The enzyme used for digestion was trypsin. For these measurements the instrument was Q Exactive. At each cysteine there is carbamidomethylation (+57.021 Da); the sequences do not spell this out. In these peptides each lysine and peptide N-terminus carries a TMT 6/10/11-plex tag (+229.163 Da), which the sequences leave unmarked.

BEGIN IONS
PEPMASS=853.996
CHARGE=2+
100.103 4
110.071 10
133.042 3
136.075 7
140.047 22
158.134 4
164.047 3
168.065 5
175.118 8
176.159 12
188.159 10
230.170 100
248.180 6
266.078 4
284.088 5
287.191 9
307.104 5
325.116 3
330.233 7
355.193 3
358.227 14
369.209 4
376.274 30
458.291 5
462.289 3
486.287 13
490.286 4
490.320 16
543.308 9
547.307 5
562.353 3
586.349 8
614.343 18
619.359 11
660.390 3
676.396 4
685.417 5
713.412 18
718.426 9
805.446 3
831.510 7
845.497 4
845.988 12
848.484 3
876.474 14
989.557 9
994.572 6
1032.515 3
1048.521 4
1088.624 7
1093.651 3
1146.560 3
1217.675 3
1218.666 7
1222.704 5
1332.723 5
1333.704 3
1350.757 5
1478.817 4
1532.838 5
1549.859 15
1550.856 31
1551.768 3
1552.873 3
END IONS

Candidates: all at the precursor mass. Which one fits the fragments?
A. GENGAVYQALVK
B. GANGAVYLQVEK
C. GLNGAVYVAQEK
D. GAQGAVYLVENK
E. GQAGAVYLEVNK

The answer is D. The b and y ions that match come to 3 for A, 3 for B, 2 for C, 17 for D and 14 for E.

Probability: 0.99
Peak identities: 136.075: immonium Y; 230.170: tag ion; 287.191: b1; 330.233: a2; 358.227: b2; 376.274: y1; 458.291: a3; 486.287: b3; 490.320: y2; 543.308: b4; 586.349: a5; 614.343: b5; 619.359: y3; 685.417: a6; 713.412: b6; 718.426: y4; 831.510: y5; 848.484: a7; 876.474: b7; 989.557: b8; 994.572: y6; 1088.624: b9; 1093.651: y7; 1217.675: b10; 1332.723: y10-NH3